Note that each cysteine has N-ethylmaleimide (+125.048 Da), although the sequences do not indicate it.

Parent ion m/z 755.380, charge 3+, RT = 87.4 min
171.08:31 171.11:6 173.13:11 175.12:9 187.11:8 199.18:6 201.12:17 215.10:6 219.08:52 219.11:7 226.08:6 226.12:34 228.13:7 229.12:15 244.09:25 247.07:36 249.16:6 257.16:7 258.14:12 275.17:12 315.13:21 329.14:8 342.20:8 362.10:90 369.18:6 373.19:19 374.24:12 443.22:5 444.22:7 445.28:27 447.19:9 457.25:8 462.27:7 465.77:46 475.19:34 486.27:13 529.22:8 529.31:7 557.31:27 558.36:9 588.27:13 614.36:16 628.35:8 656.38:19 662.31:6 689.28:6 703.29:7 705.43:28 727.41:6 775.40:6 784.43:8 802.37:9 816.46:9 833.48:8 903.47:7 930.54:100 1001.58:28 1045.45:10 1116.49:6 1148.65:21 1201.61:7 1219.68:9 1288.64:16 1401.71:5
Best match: DMDLIDVNEAFAPQFLAVQK - 0.99
Mods: none; Calculated mass: 2263.1195 Da; Intensity explained: 78%; Backbone bonds with an ion: 15 of 19; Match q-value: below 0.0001; Species: Rattus norvegicus; Residues the ladder does not order: D1-M2, N8-E9, P13-Q14, Q19-K20
Labelled peaks: 171.11: AV internal, 187.11: DV-28 internal, 201.12: DL-28 internal, 215.10: DV internal, 219.08: a2, 219.11: AF internal, 226.08: NE-18 internal, 226.12: PQ internal, 228.13: VQ internal, 229.12: DL internal, 244.09: NE internal, 247.07: b2, 257.16: y2-18, 258.14: y2-17, 275.17: y2, 315.13: NEA internal, 329.14: DVN internal, 342.20: DLI internal, 362.10: b3, 373.19: PQF internal, 374.24: y3, 445.28: y4, 447.19: a4, 465.77: y8^2, 475.19: b4, 486.27: PQFL internal, 557.31: PQFLA internal, 558.36: y5, 588.27: b5, 703.29: b6, 705.43: y6, 802.37: b7, 816.46: y7-17, 930.54: y8, 1001.58: y9, 1045.45: b9, 1116.49: b10, 1148.65: y10, 1219.68: y11

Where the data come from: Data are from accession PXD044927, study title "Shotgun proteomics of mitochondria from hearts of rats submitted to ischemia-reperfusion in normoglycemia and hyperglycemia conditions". The analysed material came from Rattus norvegicus. Conditions of this sample: material: cardiac mitochondria; treatment: ex vivo ischemia-reperfusion; medium: hyperglycemic Krebs-Henseleit buffer. Proteolytic enzyme: trypsin. Measurements were performed with Q Exactive HF as the instrument.